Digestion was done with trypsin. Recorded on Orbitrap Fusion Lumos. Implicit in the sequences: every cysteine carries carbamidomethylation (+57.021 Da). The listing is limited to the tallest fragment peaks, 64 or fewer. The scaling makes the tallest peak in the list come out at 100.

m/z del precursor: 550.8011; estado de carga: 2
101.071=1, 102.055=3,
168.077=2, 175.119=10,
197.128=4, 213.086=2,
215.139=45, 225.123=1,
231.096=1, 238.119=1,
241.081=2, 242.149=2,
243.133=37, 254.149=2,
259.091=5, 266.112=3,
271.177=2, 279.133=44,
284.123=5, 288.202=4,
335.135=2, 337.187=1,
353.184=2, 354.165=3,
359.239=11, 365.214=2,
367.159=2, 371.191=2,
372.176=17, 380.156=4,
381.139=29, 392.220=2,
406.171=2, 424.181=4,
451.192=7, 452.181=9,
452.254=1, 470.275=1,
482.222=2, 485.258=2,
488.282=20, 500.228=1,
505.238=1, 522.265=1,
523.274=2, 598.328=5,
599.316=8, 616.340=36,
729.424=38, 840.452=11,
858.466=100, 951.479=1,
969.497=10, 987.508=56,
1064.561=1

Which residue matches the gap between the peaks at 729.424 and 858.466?
With a residue mass of 129.043, glutamate (E) matches the gap of 129.042.

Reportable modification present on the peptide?
No, nothing to report.

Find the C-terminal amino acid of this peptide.
Arginine, symbol R.

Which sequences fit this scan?
IEELQEALR (prob. 99%)

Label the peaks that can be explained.
101.07 → imm(Q)
102.06 → imm(E)
175.12 → y1
215.14 → a2
225.12 → b2-18
231.10 → internal EE-28
241.08 → internal EE-18
242.15 → internal LQ
243.13 → b2
259.09 → internal EE
271.18 → y2-17
288.20 → y2
353.18 → internal ELQ-18
354.17 → b3-18
359.24 → y3
365.21 → y6^2
371.19 → internal ELQ
372.18 → b3
470.28 → y4-18
485.26 → b4
488.28 → y4
598.33 → y5-18
599.32 → y5-17
616.34 → y5
729.42 → y6
840.45 → y7-18
858.47 → y7
969.50 → y8-18
987.51 → y8

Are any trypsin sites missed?
Zero.

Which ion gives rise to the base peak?
The m/z 858.466 peak is y7, meaning the last 7 residues (ELQEALR), charge 1+.

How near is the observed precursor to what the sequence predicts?
The calculated m/z comes out at 550.8009, for an error of +0.3 ppm.

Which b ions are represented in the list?
b2, b3 and b4.